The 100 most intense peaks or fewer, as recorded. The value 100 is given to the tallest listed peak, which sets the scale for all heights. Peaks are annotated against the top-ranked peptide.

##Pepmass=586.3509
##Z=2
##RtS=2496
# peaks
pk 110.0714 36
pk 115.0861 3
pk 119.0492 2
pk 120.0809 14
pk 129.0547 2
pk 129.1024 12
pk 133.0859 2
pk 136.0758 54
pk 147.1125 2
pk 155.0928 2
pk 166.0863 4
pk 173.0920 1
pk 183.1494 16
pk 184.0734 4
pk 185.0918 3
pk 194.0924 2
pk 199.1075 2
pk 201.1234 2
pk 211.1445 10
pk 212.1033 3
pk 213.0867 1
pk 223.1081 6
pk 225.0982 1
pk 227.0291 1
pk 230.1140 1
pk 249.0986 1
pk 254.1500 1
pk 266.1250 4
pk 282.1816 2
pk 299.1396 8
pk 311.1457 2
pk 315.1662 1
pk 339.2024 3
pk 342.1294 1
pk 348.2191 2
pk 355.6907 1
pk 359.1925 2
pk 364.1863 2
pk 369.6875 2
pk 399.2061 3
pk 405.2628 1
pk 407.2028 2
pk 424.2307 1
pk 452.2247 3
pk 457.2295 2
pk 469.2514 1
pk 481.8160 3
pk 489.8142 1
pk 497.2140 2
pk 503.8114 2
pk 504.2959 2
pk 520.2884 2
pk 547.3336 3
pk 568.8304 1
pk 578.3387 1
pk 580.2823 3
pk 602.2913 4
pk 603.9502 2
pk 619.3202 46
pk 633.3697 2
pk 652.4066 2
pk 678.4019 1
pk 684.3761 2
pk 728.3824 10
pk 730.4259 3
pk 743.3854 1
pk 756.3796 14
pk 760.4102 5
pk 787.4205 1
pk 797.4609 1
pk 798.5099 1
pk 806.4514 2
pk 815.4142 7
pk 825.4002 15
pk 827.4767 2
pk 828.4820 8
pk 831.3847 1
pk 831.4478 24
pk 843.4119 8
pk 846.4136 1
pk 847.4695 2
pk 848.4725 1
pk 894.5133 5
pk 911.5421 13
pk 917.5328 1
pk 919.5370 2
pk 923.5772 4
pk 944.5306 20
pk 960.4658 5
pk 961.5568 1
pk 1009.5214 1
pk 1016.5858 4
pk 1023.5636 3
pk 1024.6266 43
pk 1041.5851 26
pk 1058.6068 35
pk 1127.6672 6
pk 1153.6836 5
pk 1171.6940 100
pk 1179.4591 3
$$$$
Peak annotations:
y1	166.0863
y3	364.1863
y4	520.2884
y8	961.5568
y9	1058.6068
b2	211.1445
b9^2+	503.8114
y6-NH3	760.4102
y7-NH3	831.4478
y8-NH3	944.5306
y9-NH3	1041.5851
a2	183.1494
p	1171.6940
internal-PLA	282.1816
F immonium	120.0809
Potential peptides: {"IPLATRRPTF": "firm, 99%"}
Theoretical neutral mass: 1170.6873 Da | Error: -0.1 ppm | Bonds covered: 5 of 9 | Protein match: tRNA endonuclease ANKZF1 (ANKZF1, Q9H8Y5) | Precursor neutral mass: 1170.687 Da

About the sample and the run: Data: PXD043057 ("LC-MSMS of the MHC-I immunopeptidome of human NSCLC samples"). Derived from Homo sapiens. Recorded for this sample: material: lung tumor tissue; clinical group: non-small cell lung carcinoma; extract: MHC class I immunoprecipitation (W6/32), eluted peptides. Proteolytic digestion was not part of the sample preparation. Which instrument? orbitrap.